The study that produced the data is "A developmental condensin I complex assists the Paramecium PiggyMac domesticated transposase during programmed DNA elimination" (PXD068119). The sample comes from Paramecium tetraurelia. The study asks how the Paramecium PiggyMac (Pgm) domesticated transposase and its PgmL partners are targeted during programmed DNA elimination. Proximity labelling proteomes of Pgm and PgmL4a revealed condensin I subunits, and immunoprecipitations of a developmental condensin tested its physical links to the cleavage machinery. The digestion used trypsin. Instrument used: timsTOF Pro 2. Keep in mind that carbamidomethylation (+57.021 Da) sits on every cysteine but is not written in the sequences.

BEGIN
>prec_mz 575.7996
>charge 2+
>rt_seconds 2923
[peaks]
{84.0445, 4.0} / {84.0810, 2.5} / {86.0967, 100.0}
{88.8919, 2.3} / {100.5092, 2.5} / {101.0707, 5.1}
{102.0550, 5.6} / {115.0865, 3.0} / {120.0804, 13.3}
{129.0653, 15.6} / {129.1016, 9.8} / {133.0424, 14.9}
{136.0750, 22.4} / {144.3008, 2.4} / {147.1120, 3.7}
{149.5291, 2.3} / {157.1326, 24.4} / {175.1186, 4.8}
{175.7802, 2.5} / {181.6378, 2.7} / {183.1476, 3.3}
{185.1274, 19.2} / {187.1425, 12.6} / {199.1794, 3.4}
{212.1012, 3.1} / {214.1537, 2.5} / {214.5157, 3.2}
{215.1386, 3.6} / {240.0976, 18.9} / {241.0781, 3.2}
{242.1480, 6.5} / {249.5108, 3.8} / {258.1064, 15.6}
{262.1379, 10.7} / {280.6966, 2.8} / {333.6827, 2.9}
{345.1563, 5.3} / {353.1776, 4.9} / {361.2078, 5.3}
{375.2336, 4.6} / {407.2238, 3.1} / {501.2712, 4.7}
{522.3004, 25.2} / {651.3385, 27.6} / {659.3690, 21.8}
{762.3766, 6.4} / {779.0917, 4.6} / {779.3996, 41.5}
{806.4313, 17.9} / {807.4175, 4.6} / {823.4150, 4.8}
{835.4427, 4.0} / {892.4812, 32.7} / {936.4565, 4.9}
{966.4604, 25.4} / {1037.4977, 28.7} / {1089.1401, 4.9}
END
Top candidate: IACFNALVDK - 0.99
Formula: C51H83N13O15S
Precursor mass error: -0.5 ppm
Residues whose order the peaks leave open: N5-L7
Interpreted peaks:
K-NH3 immonium 84.0810
L/I immonium 86.0967
F immonium 120.0804
y_1-H2O 129.1016
C(cam) immonium 133.0424
y_1 147.1120
a_2 157.1326
b_2 185.1274
y_2 262.1379
b_3 345.1563
y_3 361.2078
y_6 659.3690
y_7 806.4313
y_8 966.4604
y_9 1037.4977